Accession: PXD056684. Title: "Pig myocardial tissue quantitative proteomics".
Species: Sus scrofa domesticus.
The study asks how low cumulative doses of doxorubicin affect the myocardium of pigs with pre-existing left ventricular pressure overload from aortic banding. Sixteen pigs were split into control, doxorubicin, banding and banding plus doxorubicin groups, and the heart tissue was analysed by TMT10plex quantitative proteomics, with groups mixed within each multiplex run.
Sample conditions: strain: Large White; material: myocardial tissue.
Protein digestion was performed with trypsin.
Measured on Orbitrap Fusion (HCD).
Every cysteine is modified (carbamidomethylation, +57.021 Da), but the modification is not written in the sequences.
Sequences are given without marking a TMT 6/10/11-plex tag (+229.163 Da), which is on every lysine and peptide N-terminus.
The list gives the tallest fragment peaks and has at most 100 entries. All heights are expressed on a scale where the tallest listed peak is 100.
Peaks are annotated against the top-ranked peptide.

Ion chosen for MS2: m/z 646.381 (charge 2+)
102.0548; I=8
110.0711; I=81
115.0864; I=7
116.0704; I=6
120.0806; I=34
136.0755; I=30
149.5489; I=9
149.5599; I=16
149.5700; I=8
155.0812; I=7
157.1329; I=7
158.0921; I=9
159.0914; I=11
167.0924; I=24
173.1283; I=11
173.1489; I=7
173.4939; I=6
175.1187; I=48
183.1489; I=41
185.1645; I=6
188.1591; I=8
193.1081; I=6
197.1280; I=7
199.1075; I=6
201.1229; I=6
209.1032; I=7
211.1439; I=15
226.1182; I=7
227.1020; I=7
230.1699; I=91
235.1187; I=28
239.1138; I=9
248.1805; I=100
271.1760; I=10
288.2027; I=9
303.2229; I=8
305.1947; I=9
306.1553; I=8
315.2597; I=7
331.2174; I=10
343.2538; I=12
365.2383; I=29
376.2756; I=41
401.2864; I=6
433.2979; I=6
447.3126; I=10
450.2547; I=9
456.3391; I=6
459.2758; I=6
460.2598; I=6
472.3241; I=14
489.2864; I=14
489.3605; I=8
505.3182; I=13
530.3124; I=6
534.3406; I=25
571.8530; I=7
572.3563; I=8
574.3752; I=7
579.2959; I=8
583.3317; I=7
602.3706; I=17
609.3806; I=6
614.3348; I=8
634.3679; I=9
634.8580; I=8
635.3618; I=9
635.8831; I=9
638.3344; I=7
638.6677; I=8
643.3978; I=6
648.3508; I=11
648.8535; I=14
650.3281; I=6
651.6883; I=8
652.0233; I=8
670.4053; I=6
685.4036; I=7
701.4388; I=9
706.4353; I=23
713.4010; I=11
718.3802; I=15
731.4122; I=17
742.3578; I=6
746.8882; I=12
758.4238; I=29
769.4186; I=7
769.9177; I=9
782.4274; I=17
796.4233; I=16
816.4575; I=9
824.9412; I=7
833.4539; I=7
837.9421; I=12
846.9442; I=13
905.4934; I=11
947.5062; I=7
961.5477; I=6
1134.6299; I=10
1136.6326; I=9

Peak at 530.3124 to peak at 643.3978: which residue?
The two peaks differ by 113.0854; this matches leucine or isoleucine (L/I), residue mass 113.0841.

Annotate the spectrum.
120.0806 is immonium F; 158.0921 is y1-NH3; 175.1187 is y1; 230.1699 is intact tag; 271.1760 is y2-NH3; 288.2027 is y2; 303.2229 is a1; 331.2174 is b1; 459.2758 is b3; 530.3124 is b4; 534.3406 is y4; 643.3978 is b5; 758.4238 is b6; 816.4575 is y7-NH3; 905.4934 is b7; 961.5477 is y9

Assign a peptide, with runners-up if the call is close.
TGAALDFVLR (very high)

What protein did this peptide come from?
Collagen alpha-3(VI) chain (COL6A3, A0A8D0XST9), residues 1107 to 1116 (not unique: other genes encoding it, 97).

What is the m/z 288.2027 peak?
m/z 288.2027, ion y2, the last 2 residues (LR), charge 1+.

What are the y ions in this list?
y1, y2, y4 and y9.

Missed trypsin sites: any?
Count: 0.